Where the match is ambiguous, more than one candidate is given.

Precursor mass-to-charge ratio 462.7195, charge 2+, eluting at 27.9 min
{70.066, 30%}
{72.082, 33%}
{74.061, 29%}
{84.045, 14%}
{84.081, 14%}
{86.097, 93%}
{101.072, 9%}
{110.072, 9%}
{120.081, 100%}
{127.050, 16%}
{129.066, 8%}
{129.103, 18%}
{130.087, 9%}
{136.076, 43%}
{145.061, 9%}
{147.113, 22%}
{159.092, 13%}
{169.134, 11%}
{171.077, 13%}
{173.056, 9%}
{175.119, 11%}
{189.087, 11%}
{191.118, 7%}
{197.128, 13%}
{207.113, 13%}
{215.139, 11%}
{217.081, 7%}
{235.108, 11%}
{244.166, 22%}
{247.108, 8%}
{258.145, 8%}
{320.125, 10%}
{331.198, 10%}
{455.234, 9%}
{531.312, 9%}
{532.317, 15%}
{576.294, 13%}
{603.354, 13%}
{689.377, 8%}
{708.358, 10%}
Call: TDGFDLEK (fairly high, 90%)
PTMs: none; Calculated monoisotopic mass: 923.4236 Da; Precursor error: +0.9 ppm; Intensity explained: 50%; Cleavages seen: 2 of 7; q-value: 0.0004; Measured neutral mass: 923.424 Da; Residues whose order the peaks leave open: T1-D2, G3-E7
Matched peaks:
{70.066, 30%} = unknown
{72.082, 33%} = unknown
{74.061, 29%} = a1
{84.045, 14%} = E-H2O immonium
{84.081, 14%} = K-NH3 immonium
{86.097, 93%} = L/I immonium
{101.072, 9%} = unknown
{110.072, 9%} = unknown
{120.081, 100%} = F immonium
{127.050, 16%} = unknown
{129.066, 8%} = unknown
{129.103, 18%} = y1-H2O
{130.087, 9%} = y1-NH3
{136.076, 43%} = unknown
{145.061, 9%} = DG-CO internal
{147.113, 22%} = y1
{159.092, 13%} = unknown
{169.134, 11%} = unknown
{171.077, 13%} = unknown
{173.056, 9%} = DG internal
{175.119, 11%} = unknown
{189.087, 11%} = a2
{191.118, 7%} = unknown
{197.128, 13%} = unknown
{207.113, 13%} = unknown
{215.139, 11%} = unknown
{217.081, 7%} = b2
{235.108, 11%} = unknown
{244.166, 22%} = unknown
{247.108, 8%} = unknown
{258.145, 8%} = y2-H2O
{320.125, 10%} = DGF internal
{331.198, 10%} = unknown
{455.234, 9%} = unknown
{531.312, 9%} = unknown
{532.317, 15%} = unknown
{576.294, 13%} = unknown
{603.354, 13%} = unknown
{689.377, 8%} = unknown
{708.358, 10%} = y6

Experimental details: Digestion of the proteins employed trypsin. Fragment ions were generated by HCD.